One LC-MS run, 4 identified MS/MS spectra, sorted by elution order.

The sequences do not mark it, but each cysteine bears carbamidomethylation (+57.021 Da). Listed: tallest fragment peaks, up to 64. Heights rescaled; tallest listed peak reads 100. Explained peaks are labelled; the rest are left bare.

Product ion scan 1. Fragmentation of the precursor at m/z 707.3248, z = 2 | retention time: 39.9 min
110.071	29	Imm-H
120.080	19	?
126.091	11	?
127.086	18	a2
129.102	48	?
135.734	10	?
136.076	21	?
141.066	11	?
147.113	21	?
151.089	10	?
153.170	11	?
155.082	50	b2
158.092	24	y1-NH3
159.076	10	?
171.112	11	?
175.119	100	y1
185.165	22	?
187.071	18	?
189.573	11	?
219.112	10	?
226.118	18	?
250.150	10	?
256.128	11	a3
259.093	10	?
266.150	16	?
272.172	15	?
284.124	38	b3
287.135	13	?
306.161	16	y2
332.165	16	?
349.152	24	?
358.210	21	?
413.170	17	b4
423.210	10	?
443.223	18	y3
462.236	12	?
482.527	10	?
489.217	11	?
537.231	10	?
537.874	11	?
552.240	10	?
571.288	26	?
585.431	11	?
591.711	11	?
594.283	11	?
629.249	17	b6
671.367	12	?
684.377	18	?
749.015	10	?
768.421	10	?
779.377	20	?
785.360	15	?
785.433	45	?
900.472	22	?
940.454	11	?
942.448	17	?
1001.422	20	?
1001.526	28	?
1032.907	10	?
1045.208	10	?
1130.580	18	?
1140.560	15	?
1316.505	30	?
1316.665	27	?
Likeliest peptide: PGEETDTIQHMR (very strong)
Calculated monoisotopic mass: 1412.6354 Da
Backbone bonds with an ion: 7 of 11
Taxon: Homo sapiens

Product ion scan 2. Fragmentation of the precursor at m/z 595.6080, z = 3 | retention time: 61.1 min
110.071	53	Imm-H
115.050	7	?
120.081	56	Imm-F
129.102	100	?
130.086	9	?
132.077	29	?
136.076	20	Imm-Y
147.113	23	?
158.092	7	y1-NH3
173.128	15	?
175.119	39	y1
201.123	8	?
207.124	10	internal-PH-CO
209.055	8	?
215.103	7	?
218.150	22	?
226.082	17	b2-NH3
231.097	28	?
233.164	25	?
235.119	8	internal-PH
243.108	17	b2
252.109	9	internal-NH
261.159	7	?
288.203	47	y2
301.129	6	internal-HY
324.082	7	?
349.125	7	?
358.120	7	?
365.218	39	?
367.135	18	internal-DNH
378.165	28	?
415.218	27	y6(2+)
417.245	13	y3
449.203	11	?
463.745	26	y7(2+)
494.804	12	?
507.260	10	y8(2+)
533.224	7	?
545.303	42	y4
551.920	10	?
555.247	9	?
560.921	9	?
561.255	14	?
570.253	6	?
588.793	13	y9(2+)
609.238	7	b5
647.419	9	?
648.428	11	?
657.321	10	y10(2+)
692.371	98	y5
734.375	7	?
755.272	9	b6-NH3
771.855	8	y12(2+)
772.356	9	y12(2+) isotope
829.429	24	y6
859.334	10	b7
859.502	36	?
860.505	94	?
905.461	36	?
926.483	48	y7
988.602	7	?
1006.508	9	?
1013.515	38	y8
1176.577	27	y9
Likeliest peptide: NQDNHYSPHFQEIR (very strong)
Calculated monoisotopic mass: 1783.8026 Da
Backbone bonds with an ion: 11 of 13
Taxon: Homo sapiens

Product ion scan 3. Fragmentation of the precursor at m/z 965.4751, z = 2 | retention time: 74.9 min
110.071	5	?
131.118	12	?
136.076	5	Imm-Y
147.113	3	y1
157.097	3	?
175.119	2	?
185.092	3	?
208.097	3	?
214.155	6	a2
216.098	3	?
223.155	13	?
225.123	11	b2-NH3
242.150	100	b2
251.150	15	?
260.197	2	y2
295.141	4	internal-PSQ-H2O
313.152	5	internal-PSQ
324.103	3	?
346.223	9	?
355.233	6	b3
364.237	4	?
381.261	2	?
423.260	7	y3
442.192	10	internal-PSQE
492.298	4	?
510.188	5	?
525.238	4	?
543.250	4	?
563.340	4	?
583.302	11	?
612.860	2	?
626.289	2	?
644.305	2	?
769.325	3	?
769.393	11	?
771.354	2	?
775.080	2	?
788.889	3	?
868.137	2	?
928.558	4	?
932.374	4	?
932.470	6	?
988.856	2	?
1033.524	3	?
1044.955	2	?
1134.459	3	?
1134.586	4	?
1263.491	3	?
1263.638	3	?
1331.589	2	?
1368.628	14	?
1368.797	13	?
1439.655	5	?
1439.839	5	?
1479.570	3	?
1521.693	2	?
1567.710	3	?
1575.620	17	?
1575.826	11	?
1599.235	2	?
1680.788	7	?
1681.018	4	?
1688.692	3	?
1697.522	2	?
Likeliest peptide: IQIPSQETTYWCYIK (strong)
Calculated monoisotopic mass: 1928.9342 Da
Backbone bonds with an ion: 5 of 14
Taxon: Homo sapiens

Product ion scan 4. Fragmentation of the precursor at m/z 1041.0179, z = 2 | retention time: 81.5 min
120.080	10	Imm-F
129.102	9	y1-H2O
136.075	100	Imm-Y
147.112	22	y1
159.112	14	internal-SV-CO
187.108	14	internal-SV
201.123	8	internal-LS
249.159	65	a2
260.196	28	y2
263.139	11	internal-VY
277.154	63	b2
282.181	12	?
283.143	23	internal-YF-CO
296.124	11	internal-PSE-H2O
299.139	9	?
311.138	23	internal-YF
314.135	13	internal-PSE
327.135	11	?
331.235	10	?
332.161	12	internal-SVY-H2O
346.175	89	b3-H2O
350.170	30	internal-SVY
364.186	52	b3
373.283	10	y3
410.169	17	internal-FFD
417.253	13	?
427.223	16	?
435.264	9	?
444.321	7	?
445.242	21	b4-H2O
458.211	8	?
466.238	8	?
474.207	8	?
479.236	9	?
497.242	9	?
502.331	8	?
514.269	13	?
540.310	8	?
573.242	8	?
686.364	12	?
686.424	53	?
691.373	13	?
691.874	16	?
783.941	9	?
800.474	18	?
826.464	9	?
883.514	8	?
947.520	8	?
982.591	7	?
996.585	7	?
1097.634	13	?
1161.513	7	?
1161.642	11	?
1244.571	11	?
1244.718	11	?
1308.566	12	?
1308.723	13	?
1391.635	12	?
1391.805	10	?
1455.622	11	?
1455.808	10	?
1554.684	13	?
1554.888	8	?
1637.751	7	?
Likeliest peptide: YLSVYFFDVM[+15.9949]NPSEILK (strong)
Calculated monoisotopic mass: 2080.0227 Da
Backbone bonds with an ion: 5 of 16
Taxon: Homo sapiens

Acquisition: The analysed material came from Homo sapiens. MS/MS fragmentation: HCD.